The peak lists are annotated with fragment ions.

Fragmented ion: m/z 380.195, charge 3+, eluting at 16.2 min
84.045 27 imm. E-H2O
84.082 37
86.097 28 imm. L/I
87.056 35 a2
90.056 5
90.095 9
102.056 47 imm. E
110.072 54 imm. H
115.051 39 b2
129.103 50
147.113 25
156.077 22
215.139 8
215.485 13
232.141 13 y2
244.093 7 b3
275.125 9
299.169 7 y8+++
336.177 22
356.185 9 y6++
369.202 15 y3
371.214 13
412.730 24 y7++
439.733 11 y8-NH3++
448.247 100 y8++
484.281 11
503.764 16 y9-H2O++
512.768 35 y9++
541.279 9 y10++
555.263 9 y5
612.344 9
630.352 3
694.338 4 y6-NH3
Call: GGEALRGEHGR
Confidence: high
Could also be: none close
Molecular formula: C45H75N19O16 | Backbone bonds with an ion: 8 of 10 | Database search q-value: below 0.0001 | Residues the ladder does not order: G7-E8, G10-R11

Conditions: organism=Mus musculus. Experimental condition: material: nuclear extract; extract: GFP-trap immunoprecipitate. The proteins had been digested by trypsin. MS/MS on Q Exactive HF-X, fragmentation by HCD.